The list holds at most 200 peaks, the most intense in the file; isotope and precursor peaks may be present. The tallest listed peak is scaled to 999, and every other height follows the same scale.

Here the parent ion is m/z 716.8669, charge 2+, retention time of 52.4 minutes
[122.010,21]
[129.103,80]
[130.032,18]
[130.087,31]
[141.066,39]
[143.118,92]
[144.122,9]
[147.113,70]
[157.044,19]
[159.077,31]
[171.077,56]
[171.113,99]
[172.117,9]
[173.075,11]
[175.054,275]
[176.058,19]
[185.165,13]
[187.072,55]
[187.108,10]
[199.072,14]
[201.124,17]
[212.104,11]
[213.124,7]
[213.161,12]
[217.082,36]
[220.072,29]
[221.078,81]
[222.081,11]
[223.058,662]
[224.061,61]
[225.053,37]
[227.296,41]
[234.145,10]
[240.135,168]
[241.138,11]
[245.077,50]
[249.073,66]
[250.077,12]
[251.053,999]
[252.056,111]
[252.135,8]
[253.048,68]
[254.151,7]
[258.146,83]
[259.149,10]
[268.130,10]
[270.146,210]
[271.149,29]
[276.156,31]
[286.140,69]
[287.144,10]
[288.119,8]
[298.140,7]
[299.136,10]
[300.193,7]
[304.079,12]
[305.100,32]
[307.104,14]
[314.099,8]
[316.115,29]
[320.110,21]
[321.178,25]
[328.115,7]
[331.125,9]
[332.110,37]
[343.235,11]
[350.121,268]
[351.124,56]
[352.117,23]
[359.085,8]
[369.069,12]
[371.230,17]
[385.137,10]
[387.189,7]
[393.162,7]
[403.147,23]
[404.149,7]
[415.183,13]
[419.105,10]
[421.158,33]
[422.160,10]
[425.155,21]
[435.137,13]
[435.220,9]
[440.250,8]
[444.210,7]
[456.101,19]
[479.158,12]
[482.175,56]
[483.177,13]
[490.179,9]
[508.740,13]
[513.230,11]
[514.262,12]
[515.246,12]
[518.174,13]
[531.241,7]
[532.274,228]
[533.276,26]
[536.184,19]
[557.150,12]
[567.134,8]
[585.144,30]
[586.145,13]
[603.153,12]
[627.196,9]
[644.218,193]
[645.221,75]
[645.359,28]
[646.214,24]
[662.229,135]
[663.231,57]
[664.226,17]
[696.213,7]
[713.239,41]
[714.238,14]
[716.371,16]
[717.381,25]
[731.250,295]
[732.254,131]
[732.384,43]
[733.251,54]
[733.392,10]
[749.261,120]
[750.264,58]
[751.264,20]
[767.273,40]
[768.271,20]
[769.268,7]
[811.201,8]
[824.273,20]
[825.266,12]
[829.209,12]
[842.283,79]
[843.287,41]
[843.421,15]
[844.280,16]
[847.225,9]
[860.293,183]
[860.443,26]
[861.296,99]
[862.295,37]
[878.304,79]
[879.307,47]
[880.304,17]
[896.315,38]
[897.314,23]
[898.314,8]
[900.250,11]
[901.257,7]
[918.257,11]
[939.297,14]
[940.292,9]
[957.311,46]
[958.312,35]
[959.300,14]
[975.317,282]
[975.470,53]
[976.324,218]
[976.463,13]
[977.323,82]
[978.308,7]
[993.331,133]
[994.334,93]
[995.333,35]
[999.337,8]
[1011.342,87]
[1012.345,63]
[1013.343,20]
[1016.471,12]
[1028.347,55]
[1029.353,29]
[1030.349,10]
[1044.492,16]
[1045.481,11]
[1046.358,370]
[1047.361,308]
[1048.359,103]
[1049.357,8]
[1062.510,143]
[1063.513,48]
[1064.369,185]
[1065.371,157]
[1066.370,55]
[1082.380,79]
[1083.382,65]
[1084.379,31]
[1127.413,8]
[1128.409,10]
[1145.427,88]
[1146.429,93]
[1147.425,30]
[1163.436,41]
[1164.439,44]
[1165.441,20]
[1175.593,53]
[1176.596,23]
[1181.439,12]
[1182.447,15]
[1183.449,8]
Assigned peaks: y5 = 532.274; b3-H2O = 240.135; y10 = 1062.510; b3 = 258.146; y1-H2O = 129.103; y1 = 147.113; y9 = 975.470; y11 = 1175.593; y10+i = 1063.513; y7 = 732.384; b2-H2O = 141.066; b2 = 159.077; y1-NH3 = 130.087; y6 = 645.359; y5+i = 533.276; y8 = 860.443; y3 = 321.178; y11+i = 1176.596; b4 = 371.230; y10-H2O = 1044.492; y8-NH3 = 843.421; y5-NH3 = 515.246; y5-H2O = 514.262; a4 = 343.235; y10-NH3 = 1045.481; b3-H2O+i = 241.138; y7+i = 733.392; b3+i = 259.149; y2 = 234.145; y4 = 435.220; b5-H2O = 440.250
ID: ASVLSDQSLPNSSK (highly likely)
Molecular formula: C59H101N17O24
Monoisotopic mass: 1431.7205 Da
Precursor mass error: -0.9 ppm
Intensity explained: 12%
Bond coverage: 12 of 13
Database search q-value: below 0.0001
Stretches of unproven order: A1-S2

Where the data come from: The sample was sourced from Arabidopsis thaliana. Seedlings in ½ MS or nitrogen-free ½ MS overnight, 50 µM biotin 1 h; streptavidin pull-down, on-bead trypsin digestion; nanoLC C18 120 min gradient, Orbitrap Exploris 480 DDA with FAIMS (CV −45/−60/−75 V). Sample conditions: strain: Col-0; material: seedlings, 7-day-old; extract: streptavidin pull-down of biotinylated proteins, on-bead trypsin digest. Enzymatic digestion was performed using trypsin. Instrument used: Orbitrap Exploris 480. Fragmentation used: HCD.